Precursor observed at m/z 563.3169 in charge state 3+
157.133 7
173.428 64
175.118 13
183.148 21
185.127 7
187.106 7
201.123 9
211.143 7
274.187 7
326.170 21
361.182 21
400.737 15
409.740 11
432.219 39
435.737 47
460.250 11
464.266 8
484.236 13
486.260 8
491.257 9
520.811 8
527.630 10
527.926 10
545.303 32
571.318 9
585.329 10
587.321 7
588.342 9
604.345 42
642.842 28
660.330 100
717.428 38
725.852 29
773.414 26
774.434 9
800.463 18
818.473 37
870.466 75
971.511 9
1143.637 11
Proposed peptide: KYQAIITPIDIAGER (prob. 0.99)
PTMs: none | Theoretical neutral mass: 1686.9305 Da | Matched intensity: 72% | Backbone bonds with an ion: 10 of 14
Assigned peaks: 157.133 internal-AI-CO, 175.118 y1, 183.148 internal-PI-CO, 185.127 internal-AI, 211.143 internal-PI, 326.170 internal-PID, 361.182 y3, 400.737 b7-H2O++, 409.740 b7++, 432.219 y4, 435.737 y8++, 486.260 y9++, 491.257 b4, 545.303 y5, 587.321 b5-NH3, 604.345 b5, 660.330 y6, 717.428 b6, 773.414 y7, 800.463 b7-H2O, 818.473 b7, 870.466 y8, 971.511 y9, 1143.637 b10

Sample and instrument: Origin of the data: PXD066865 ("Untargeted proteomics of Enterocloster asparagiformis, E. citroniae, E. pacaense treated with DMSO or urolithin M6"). Sample details: material: cell lysate; treatment: vehicle (DMSO); time: 4 h. The digest was prepared with trypsin. Spectrometer: Orbitrap Fusion.